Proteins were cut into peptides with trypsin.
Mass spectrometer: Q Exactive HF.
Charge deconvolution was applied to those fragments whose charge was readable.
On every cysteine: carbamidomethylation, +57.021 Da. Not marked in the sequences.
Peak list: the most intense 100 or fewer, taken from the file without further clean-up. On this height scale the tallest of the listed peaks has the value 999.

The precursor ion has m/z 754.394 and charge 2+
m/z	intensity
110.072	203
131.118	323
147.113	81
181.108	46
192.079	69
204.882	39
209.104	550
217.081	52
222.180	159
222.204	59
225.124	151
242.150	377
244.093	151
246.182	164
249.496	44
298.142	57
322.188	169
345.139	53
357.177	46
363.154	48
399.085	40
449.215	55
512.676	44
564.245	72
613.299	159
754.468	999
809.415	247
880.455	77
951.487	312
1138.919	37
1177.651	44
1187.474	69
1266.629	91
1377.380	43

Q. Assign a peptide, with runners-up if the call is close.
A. IQDTVAAPVHDDVK
Assignment confidence: confident, 99%
Close rivals: nothing close

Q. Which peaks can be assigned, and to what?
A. 147.113 -> y1; 246.182 -> y2; 613.299 -> y5; 809.415 -> y7; 880.455 -> y8; 951.487 -> y9; 1266.629 -> y12; 242.150 -> b2; 357.177 -> b3; 225.124 -> b2-17; 217.081 -> internal DT; 244.093 -> internal QD; 345.139 -> internal QDT; 449.215 -> internal PVHD; 564.245 -> internal PVHDD; 110.072 -> immonium H

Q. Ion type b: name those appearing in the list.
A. b2 and b3.